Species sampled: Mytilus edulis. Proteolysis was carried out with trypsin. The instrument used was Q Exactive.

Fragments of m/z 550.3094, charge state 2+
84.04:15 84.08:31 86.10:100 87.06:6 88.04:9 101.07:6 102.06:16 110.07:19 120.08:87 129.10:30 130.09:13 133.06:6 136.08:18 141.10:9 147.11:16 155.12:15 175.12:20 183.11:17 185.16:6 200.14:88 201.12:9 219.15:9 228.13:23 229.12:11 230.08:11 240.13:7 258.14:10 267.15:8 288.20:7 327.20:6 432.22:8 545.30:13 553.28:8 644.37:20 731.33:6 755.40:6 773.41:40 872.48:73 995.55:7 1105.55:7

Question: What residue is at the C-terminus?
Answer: Arginine, i.e. R.

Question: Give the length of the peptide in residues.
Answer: Number of residues: 9.

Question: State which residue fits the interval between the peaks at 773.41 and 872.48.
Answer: gap=99.07; residue=valine (V); residue mass=99.07

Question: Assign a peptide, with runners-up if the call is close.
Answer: NIVEVIQER
Probability: 0.99
Other candidates: nothing close

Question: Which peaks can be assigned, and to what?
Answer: E-H2O immonium at 84.04; L/I immonium at 86.10; a1 at 87.06; Q immonium at 101.07; E immonium at 102.06; y1 at 175.12; a2 at 200.14; internal VE-CO at 201.12; b2 at 228.13; internal VE at 229.12; b3 at 327.20; y3 at 432.22; y4 at 545.30; y5 at 644.37; y6-H2O at 755.40; y6 at 773.41; y7 at 872.48

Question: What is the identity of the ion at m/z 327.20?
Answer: The peak at m/z 327.20 belongs to b3, i.e. the first 3 residues (NIV), charge 1+.